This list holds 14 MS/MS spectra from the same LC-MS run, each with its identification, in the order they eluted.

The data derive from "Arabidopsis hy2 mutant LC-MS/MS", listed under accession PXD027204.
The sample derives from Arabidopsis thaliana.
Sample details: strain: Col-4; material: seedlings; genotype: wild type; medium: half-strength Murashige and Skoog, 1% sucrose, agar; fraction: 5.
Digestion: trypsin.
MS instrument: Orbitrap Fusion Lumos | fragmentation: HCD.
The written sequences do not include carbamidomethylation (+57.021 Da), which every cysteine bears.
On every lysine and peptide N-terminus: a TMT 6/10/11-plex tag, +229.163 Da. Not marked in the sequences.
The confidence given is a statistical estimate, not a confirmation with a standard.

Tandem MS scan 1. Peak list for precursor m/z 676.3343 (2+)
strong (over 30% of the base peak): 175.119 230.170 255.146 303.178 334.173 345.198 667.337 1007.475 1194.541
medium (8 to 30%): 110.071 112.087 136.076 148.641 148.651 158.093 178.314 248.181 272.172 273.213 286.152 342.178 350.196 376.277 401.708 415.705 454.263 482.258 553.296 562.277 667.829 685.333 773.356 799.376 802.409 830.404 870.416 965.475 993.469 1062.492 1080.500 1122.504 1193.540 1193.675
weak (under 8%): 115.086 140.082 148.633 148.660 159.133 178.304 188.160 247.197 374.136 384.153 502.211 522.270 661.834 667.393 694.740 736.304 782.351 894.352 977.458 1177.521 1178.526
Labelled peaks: y1 at 175.119, y2 at 272.172, y4 at 522.270, y5 at 685.333, y6 at 799.376, y7 at 870.416, y8 at 1007.475, b1 at 345.198, b2 at 482.258, b3 at 553.296, b4 at 667.337, b4++ at 334.173, b5 at 830.404, b5++ at 415.705, b6 at 993.469, b7 at 1080.500, y1-NH3 at 158.093, y2-NH3 at 255.146, y3-NH3 at 342.178, y6-NH3 at 782.351, b7-H2O at 1062.492, a2 at 454.263, a5 at 802.409, a6 at 965.475, precursor-NH3++ at 667.829, Imm-H at 110.071, Imm-R-NH3 at 112.087, Imm-Y at 136.076, tag ion at 230.170
Peptide: DHANYYSPR - almost certain, 99%
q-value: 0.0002
Order not fixed by the main ion series: none

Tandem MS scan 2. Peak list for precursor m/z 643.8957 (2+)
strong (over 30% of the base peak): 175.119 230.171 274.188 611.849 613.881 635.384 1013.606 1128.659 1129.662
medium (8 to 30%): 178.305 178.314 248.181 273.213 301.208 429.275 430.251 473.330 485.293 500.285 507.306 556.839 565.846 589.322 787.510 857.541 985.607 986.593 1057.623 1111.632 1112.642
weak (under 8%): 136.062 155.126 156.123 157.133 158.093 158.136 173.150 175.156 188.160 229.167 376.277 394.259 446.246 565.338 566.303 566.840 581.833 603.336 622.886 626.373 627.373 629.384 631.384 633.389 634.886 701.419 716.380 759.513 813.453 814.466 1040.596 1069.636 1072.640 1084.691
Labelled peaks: y1 at 175.119, y2 at 274.188, y4 at 500.285, y5 at 857.541, y5++ at 429.275, y6 at 986.593, b1 at 301.208, b2 at 430.251, b3 at 787.510, b5 at 1013.606, b5++ at 507.306, b6++ at 556.839, y1-NH3 at 158.093, a1 at 273.213, a3 at 759.513, a5 at 985.607, precursor-H2O++ at 634.886, precursor-NH3++ at 635.384, tag ion at 230.171
Peptide: AEKPEVR - highly likely, 90%
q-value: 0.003
Order not fixed by the main ion series: P4-E5

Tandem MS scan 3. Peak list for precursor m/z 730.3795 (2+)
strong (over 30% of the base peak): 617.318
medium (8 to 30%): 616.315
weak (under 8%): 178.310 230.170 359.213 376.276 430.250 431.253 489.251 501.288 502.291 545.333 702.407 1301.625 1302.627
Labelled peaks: y1 at 376.276, b3 at 489.251, tag ion at 230.170
Peptide: SGDEMTSFK - highly likely, 90%
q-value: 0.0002
Order not fixed by the main ion series: S1-D3, E4-F8

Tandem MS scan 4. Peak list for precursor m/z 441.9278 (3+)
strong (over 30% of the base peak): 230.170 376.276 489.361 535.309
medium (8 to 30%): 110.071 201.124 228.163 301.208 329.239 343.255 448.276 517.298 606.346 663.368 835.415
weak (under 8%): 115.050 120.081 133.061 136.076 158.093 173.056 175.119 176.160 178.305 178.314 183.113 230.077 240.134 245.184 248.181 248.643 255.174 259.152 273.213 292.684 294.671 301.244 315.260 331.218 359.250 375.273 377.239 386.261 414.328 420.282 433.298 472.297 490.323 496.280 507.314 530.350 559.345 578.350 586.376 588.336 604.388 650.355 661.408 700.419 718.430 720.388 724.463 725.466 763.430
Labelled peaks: y1 at 376.276, y2 at 489.361, y2++ at 245.184, y3 at 604.388, y4 at 661.408, y5 at 718.430, b1 at 301.208, b2 at 448.276, b3 at 535.309, b4 at 606.346, b5 at 663.368, b6 at 720.388, b7 at 835.415, y1-NH3 at 359.250, y3-H2O at 586.376, y5-H2O at 700.419, b3-H2O at 517.298, b4-H2O at 588.336, a1 at 273.213, a2 at 420.282, a3 at 507.314, a4 at 578.350, int. GG at 115.050, int. GD at 173.056, int. GGD at 230.077, Imm-F at 120.081, tag ion at 230.170
Peptide: AFSAGGDLK - almost certain, 99%
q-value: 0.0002
Order not fixed by the main ion series: none

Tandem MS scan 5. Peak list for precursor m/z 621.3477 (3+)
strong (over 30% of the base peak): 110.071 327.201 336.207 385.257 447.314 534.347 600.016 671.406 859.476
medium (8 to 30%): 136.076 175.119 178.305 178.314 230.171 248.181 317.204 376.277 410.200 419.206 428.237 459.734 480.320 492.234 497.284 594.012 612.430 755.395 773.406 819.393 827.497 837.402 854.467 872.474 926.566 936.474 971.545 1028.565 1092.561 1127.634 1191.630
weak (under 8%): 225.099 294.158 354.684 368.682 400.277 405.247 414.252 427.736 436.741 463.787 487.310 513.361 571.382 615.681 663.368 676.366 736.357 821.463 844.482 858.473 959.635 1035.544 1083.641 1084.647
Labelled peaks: y1 at 376.277, y2 at 447.314, y3 at 534.347, y4 at 671.406, y4++ at 336.207, y6 at 827.497, y6++ at 414.252, y7 at 926.566, y7++ at 463.787, b2 at 492.234, b4 at 736.357, b5 at 837.402, b6 at 936.474, b7 at 1035.544, b8 at 1092.561, b9 at 1191.630, y4-H2O++ at 327.201, y6-H2O++ at 405.247, b2-CH4SO at 428.237, b5-CH4SO at 773.406, b5-H2O at 819.393, b6-CH4SO at 872.474, b7-CH4SO at 971.545, b8-CH4SO at 1028.565, b9-CH4SO at 1127.634, a1 at 317.204, precursor-CH4SO+++ at 600.016, int. HS at 225.099, int. GVH at 294.158, Imm-H at 110.071, tag ion at 230.171
Peptide: DM(ox)PFTVVGVHSAK - almost certain, 99%
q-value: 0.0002
Order not fixed by the main ion series: D1-M2, P3-F4

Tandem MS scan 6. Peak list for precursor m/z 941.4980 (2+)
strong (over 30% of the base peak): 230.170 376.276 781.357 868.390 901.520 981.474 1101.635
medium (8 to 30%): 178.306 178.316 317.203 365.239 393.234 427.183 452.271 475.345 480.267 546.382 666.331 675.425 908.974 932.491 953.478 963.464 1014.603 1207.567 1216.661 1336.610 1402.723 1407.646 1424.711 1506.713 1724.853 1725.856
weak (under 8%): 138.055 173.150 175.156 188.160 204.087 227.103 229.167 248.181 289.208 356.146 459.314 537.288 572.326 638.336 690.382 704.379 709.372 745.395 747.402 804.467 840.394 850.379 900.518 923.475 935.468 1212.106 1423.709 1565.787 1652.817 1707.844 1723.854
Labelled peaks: y1 at 376.276, y2 at 475.345, y3 at 546.382, y4 at 675.425, y5 at 804.467, y6 at 901.520, y7 at 1014.603, y8 at 1101.635, y9 at 1216.661, y11 at 1402.723, y12 at 1565.787, b1 at 317.203, b2 at 480.267, b3 at 537.288, b4 at 666.331, b5 at 781.357, b6 at 868.390, b7 at 981.474, b9 at 1207.567, b10 at 1336.610, b11 at 1407.646, b12 at 1506.713, b6-H2O at 850.379, b7-H2O at 963.464, a1 at 289.208, a2 at 452.271, a4 at 638.336, a6 at 840.394, a7 at 953.478, precursor-H2O++ at 932.491, int. PE at 227.103, int. PEE at 356.146, int. PEEA at 427.183, tag ion at 230.170
Peptide: SYGEDSLPEEAVK - almost certain, 99%
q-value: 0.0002
Order not fixed by the main ion series: none

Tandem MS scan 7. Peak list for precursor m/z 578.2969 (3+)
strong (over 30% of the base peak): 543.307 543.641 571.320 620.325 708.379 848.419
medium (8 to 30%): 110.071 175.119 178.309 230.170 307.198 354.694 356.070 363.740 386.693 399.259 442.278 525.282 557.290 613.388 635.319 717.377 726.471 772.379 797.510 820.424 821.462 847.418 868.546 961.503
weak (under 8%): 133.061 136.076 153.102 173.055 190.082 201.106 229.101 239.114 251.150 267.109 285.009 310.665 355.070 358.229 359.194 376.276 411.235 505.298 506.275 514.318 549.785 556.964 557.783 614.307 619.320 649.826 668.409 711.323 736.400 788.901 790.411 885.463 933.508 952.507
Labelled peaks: y1 at 175.119, y4 at 506.275, y5 at 635.319, y6 at 772.379, y6++ at 386.693, y7 at 885.463, b1 at 358.229, b2 at 505.298, b3 at 620.325, b4 at 717.377, b5 at 848.419, b6 at 961.503, b7++ at 549.785, b8++ at 614.307, b9++ at 649.826, y4-CH4SO at 442.278, y5-CH4SO at 571.320, y6-CH4SO at 708.379, y6-CH4SO++ at 354.694, y7-CH4SO at 821.462, y8-CH4SO at 952.507, a5 at 820.424, a6 at 933.508, precursor-CH4SO+++ at 556.964, Imm-H at 110.071, tag ion at 230.170
Peptide: QFDPMLHEAIM(ox)R - almost certain, 99%
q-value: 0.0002
Order not fixed by the main ion series: I10-M11

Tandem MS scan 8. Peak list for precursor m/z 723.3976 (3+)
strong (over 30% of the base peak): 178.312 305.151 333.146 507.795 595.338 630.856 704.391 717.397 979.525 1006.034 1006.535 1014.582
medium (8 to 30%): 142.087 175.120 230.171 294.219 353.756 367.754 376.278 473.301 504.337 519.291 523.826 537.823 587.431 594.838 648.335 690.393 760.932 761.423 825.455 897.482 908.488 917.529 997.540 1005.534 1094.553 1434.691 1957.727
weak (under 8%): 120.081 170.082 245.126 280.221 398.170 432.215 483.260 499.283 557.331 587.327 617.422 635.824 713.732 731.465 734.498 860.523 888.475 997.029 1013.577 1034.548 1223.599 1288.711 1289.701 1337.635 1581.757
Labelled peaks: y1 at 175.120, y5 at 519.291, y6 at 648.335, y7 at 761.423, y8 at 908.488, y9 at 979.525, y10 at 1094.553, y11 at 1223.599, y12 at 1337.635, y13 at 1434.691, y14 at 1581.757, b1 at 587.431, b1++ at 294.219, b2 at 734.498, b2++ at 367.754, b4++ at 473.301, b5++ at 537.823, b6++ at 595.338, b7++ at 630.856, b8++ at 704.391, b9++ at 760.932, b10++ at 825.455, b12++ at 897.482, b14++ at 997.540, y2-NH3 at 245.126, b12-H2O++ at 888.475, precursor-H2O+++ at 717.397, Imm-F at 120.081, tag ion at 230.171
Peptide: KFPNEDAFLESGLSR - almost certain, 99%
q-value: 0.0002
Order not fixed by the main ion series: S11-G12, L13-S14

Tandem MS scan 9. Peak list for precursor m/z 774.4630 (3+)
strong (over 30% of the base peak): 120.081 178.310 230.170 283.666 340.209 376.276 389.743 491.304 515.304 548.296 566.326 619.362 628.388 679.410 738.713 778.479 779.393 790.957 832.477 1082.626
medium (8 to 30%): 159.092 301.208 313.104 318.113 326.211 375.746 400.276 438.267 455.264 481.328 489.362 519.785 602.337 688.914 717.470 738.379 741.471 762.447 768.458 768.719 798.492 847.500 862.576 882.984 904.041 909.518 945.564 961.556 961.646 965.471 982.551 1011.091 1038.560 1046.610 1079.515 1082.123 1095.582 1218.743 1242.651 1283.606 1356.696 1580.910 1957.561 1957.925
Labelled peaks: y1 at 376.276, y3 at 862.576, y4 at 961.646, y4++ at 481.328, y7 at 1218.743, y9++ at 688.914, y10++ at 762.447, y11 at 1580.910, y11++ at 790.957, y12++ at 847.500, y13++ at 904.041, y14++ at 961.556, y15++ at 1011.091, b1 at 301.208, b2 at 400.276, b3 at 515.304, b4 at 628.388, b5 at 741.471, b6 at 798.492, b7 at 945.564, precursor-H2O+++ at 768.458, Imm-F at 120.081, tag ion at 230.170
Peptide: AVDIIGFGTGAEVEKK - almost certain, 99%
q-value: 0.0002
Order not fixed by the main ion series: G8-T9, G10-E12, E14-K15
Further peaks fit a co-eluting peptide: AHQLVMEGFNWCQDK (3+), giving b2 at 438.267, y2 at 491.304, b3 at 566.326, y3 at 619.362, b4 at 679.410, b5 at 778.479, y4 at 779.393, b6 at 909.518, y5 at 965.471, b7 at 1038.560, y6 at 1079.515, b8 at 1095.582, b9 at 1242.651, y8 at 1283.606, b10 at 1356.696

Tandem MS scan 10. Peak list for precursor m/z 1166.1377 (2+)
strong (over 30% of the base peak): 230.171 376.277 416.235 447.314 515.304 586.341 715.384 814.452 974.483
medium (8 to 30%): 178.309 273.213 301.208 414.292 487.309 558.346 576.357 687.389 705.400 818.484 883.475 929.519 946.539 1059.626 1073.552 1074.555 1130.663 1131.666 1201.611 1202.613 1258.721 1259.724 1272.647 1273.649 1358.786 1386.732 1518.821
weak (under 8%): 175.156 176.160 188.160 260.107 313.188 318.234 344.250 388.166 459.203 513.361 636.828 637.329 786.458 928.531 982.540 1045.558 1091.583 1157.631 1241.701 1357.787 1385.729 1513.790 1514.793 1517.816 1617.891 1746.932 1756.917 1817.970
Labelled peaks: y1 at 376.277, y2 at 447.314, y3 at 576.357, y4 at 705.400, y5 at 818.484, y6 at 946.539, y7 at 1059.626, y8 at 1130.663, y9 at 1258.721, y10 at 1357.787, y11 at 1517.816, b1 at 301.208, b2 at 416.235, b3 at 515.304, b4 at 586.341, b5 at 715.384, b6 at 814.452, b7 at 974.483, b8 at 1073.552, b9 at 1201.611, b10 at 1272.647, b11 at 1385.729, b12 at 1513.790, y3-H2O at 558.346, y4-H2O at 687.389, y6-H2O at 928.531, y6-NH3 at 929.519, y9-NH3 at 1241.701, a1 at 273.213, a3 at 487.309, a6 at 786.458, a8 at 1045.558, precursor-NH3++ at 1157.631, int. VC at 260.107, int. QAL at 313.188, int. CVQ at 388.166, int. CVQA at 459.203, tag ion at 230.171, b8 isotope at 1074.555, y8 isotope at 1131.666, b9 isotope at 1202.613, y9 isotope at 1259.724, b10 isotope at 1273.649, y10 isotope at 1358.786, b12 isotope at 1514.793
Peptide: ADVAEVCVQALQLEEAK - almost certain, 99%
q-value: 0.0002
Order not fixed by the main ion series: none

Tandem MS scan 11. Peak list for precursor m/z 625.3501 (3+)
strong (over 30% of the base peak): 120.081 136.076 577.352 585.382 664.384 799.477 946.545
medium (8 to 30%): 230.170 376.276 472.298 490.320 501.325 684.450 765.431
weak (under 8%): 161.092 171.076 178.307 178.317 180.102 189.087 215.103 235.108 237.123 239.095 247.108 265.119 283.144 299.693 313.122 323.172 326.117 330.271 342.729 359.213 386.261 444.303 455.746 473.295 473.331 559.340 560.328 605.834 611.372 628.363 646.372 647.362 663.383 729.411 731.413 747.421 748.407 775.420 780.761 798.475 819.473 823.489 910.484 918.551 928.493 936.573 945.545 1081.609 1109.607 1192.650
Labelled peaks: y1 at 376.276, y2 at 490.320, y3 at 577.352, y4 at 664.384, y5 at 765.431, y6 at 928.493, b1 at 359.213, b2 at 472.298, b3 at 585.382, b4 at 684.450, b5 at 799.477, b6 at 946.545, b7 at 1109.607, y2-NH3 at 473.295, y3-H2O at 559.340, y3-NH3 at 560.328, y4-H2O at 646.372, y4-NH3 at 647.362, y5-H2O at 747.421, y5-NH3 at 748.407, y6-H2O at 910.484, y6-H2O++ at 455.746, b8-H2O at 1192.650, a2 at 444.303, a6 at 918.551, a7 at 1081.609, int. TS-CO at 161.092, int. TS-H2O at 171.076, int. TS at 189.087, int. VD at 215.103, int. YT-CO at 237.123, int. YT-H2O at 247.108, int. YT at 265.119, Imm-F at 120.081, Imm-Y at 136.076, tag ion at 230.170
Peptide: ELLVDFYTSSNK - almost certain, 99%
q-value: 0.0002
Order not fixed by the main ion series: none

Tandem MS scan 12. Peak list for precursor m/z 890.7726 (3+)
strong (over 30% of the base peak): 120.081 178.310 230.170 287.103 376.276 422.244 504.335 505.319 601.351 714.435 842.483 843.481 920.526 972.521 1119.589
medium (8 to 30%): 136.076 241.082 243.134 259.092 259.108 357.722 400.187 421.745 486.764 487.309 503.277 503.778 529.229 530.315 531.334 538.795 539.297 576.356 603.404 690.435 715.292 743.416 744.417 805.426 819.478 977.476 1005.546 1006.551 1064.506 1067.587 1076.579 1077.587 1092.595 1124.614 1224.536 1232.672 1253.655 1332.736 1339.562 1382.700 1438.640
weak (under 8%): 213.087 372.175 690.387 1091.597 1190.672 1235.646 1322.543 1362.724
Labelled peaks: y1 at 376.276, y2 at 505.319, y3 at 576.356, y5 at 805.426, y7 at 977.476, y8 at 1064.506, y9 at 1224.536, y10 at 1339.562, y11 at 1438.640, b3 at 530.315, b4 at 601.351, b5 at 714.435, b6 at 843.481, b7 at 972.521, b8 at 1119.589, b9 at 1232.672, y2-H2O at 487.309, y10-NH3 at 1322.543, a8 at 1091.597, int. EE-H2O at 241.082, int. LE at 243.134, int. EE at 259.092, int. LEE at 372.175, Imm-F at 120.081, tag ion at 230.170
Peptide: VSNALEEFLVDCSGDDNAEK - almost certain, 99%
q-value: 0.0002
Order not fixed by the main ion series: V1-N3, G14-D15, D16-N17

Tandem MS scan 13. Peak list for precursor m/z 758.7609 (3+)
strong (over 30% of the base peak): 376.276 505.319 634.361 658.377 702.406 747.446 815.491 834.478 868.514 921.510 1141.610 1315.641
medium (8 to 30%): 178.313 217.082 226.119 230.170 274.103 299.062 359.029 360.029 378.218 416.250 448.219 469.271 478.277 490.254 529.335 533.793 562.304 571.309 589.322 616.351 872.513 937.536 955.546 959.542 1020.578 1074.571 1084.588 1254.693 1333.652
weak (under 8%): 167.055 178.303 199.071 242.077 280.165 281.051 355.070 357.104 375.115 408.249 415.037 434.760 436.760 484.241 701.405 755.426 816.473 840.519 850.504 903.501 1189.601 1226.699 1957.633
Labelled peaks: y1 at 376.276, y2 at 505.319, y3 at 634.361, y4 at 747.446, y5 at 834.478, y6 at 921.510, y7 at 1020.578, b1 at 416.250, b2 at 529.335, b3 at 658.377, b4 at 755.426, b5 at 868.514, b6 at 955.546, b7 at 1084.588, b8 at 1141.610, b9 at 1254.693, y3-H2O at 616.351, y5-H2O at 816.473, y6-H2O at 903.501, b5-H2O at 850.504, b6-H2O at 937.536, a5 at 840.519, a9 at 1226.699, int. SE-H2O at 199.071, int. SE at 217.082, int. SEG at 274.103, int. PLSEG at 484.241, tag ion at 230.170
Peptide: WIEPLSEGLVSSLEEK - almost certain, 99%
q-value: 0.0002
Order not fixed by the main ion series: none

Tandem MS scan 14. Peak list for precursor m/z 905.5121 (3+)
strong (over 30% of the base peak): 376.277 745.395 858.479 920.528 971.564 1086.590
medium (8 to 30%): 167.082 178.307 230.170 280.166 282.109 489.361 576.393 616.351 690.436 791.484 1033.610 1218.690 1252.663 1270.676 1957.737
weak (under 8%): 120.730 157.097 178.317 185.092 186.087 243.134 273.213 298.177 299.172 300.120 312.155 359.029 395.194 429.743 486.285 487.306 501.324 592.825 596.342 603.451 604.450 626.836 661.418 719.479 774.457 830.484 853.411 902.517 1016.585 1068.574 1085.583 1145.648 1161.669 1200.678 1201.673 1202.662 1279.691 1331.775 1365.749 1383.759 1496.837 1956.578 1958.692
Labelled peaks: y1 at 376.277, y2 at 489.361, y3 at 576.393, y4 at 690.436, y5 at 791.484, y6 at 920.528, y7 at 1033.610, y8 at 1161.669, y9 at 1218.690, y10 at 1331.775, b3 at 501.324, b4 at 616.351, b5 at 745.395, b6 at 858.479, b7 at 971.564, b8 at 1086.590, b10 at 1270.676, b11 at 1383.759, b12 at 1496.837, y5-NH3 at 774.457, y6-H2O at 902.517, y7-NH3 at 1016.585, y9-H2O at 1200.678, y9-NH3 at 1201.673, b8-H2O at 1068.574, b10-H2O at 1252.663, b11-H2O at 1365.749, a6 at 830.484, int. PS-CO at 157.097, int. PS-H2O at 167.082, int. PS at 185.092, int. GQ at 186.087, int. EI at 243.134, int. PSL-H2O at 280.166, int. DPS-H2O at 282.109, int. PSL at 298.177, int. IGQ at 299.172, int. DPS at 300.120, int. PSLIGQ at 596.342, tag ion at 230.170
Peptide: GTIDEILDPSLIGQIETNSLK - almost certain, 99%
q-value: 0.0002
Order not fixed by the main ion series: G1-I3, P9-S10